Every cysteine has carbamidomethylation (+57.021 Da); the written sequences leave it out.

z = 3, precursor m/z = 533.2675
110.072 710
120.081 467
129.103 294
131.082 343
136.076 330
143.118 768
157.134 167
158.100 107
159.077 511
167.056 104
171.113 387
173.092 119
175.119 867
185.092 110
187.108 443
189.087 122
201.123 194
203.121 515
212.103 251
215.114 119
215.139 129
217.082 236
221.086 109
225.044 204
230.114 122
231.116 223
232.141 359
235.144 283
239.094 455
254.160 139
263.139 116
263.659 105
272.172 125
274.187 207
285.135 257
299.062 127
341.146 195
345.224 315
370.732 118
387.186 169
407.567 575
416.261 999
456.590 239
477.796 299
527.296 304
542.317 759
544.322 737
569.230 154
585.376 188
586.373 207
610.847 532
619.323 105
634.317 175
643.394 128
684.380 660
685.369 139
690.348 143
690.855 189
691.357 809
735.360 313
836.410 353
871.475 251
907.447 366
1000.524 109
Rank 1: GLDTPNEGGNVQAIGR, very strong
Molecular formula: C65H108N22O25
Calculated monoisotopic mass: 1596.7856 Da
Error: -3.1 ppm
Share of listed intensity explained: 30%
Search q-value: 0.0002
Source protein: NADH-quinone oxidoreductase subunit J (nuoJ, Q0RRV9)
Position in protein: 138-153
Taxon: Frankia alni
Measured neutral mass: 1596.781 Da
Explained peaks:
| m/z | ion |
|---|---|
| 143.118 | a2 |
| 171.113 | b2 |
| 175.119 | y1 |
| 215.114 | y2-NH3 |
| 232.141 | y2 |
| 341.146 | int(PNE) |
| 345.224 | y3 |
| 387.186 | b4 |
| 416.261 | y4 |
| 527.296 | y5-NH3 |
| 544.322 | y5 |
| 569.230 | int(PNEGGN) |
| 643.394 | y6 |
| 871.475 | y9 |
| 1000.524 | y10 |

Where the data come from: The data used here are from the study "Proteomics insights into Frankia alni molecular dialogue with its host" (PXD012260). Sample from Frankia alni ACN14a. The sample: strain: ACN14a. Enzymatic digestion was performed using trypsin. Instrument for these spectra: Q Exactive.